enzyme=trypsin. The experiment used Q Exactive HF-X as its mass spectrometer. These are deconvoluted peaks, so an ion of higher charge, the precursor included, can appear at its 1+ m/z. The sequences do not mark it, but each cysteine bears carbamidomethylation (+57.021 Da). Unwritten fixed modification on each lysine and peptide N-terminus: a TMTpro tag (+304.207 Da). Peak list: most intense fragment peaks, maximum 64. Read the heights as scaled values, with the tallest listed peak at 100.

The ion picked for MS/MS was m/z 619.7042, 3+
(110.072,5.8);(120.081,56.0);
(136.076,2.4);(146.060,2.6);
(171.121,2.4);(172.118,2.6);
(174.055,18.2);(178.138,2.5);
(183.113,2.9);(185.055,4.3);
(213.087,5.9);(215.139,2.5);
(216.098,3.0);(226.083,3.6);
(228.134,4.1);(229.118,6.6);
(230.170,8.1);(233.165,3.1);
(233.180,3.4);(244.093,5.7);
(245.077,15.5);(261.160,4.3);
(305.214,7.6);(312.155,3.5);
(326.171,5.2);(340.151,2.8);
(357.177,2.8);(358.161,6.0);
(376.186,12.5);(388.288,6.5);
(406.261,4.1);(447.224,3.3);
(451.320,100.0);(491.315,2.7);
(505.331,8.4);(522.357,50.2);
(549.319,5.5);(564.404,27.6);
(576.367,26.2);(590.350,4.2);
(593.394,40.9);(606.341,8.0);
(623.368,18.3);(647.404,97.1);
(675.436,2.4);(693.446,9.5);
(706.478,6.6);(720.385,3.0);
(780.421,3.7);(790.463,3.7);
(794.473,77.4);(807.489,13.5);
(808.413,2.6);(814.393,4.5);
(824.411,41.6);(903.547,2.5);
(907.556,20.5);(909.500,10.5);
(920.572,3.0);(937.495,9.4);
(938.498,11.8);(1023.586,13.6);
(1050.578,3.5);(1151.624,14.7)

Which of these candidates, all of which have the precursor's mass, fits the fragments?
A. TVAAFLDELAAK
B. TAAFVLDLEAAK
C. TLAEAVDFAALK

A

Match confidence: 0.99
Marked peaks:
F immonium	120.081
internal LD	229.118
internal FL-CO	233.165
internal DE	245.077
internal FL	261.160
tag ion	305.214
internal LDE-H2O	340.151
internal LDE	358.161
internal FLD	376.186
b1	406.261
internal AFLD	447.224
y1	451.320
b2	505.331
y2	522.357
b3	576.367
y3	593.394
b4	647.404
y4	706.478
b5	794.473
b6	907.556
b8	1151.624